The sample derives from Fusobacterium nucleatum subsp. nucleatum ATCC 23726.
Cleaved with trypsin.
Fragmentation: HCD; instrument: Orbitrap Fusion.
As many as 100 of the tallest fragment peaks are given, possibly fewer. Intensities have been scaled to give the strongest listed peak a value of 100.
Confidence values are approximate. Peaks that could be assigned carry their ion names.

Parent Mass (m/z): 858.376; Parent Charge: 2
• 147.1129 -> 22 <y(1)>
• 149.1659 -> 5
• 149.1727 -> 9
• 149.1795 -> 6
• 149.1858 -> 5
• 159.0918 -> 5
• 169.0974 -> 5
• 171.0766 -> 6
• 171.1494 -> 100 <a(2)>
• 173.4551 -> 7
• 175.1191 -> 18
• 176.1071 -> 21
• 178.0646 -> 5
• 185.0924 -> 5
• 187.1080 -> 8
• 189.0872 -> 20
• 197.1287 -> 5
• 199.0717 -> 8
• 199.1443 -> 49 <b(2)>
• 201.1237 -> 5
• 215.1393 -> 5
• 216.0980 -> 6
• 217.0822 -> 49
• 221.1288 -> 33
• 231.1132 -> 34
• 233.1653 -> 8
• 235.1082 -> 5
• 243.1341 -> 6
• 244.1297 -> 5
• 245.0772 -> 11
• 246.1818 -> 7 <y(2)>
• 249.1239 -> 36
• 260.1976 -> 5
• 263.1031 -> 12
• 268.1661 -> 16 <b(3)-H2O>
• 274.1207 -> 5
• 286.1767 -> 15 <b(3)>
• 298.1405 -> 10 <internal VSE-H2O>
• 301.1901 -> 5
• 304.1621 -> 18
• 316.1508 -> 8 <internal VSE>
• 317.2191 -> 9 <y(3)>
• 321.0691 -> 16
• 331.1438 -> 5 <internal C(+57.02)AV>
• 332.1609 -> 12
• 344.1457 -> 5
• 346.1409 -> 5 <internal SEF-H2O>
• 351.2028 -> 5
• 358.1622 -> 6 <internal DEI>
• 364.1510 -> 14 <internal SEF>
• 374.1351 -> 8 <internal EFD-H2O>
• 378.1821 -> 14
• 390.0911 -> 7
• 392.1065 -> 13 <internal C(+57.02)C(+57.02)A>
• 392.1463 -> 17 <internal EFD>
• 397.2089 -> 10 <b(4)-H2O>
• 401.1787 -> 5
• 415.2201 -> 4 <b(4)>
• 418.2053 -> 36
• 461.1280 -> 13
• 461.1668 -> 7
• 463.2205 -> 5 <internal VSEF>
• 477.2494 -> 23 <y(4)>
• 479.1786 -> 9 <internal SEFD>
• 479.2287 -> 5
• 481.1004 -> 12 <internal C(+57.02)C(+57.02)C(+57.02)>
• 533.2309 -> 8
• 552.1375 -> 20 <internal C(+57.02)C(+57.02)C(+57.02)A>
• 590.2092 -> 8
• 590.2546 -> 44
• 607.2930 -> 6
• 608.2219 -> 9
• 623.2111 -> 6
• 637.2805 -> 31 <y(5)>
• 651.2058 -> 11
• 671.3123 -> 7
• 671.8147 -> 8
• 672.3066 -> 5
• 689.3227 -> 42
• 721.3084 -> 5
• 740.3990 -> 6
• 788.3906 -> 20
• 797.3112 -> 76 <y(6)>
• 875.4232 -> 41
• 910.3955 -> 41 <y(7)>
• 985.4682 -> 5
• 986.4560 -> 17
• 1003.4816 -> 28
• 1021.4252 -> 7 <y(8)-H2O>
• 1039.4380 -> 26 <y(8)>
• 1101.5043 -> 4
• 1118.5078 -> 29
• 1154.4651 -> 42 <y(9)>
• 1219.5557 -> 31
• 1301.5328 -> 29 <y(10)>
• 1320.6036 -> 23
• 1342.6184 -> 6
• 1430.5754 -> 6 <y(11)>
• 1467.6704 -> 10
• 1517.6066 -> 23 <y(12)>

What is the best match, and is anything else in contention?
VVSEFDEIC(+57.02)C(+57.02)C(+57.02)AVK
How sure: confident
Apparently also in the isolation window: FTFTTDQSVVGDNER (2+), giving y(1) 175.12, b(2) 249.12, y(2) 304.16, y(3) 418.21, y(4) 533.23, y(5) 590.25, y(6) 689.32, y(7) 788.39, y(8) 875.42, y(9) 1003.48, y(10) 1118.51, y(11) 1219.56, y(12) 1320.60, y(13) 1467.67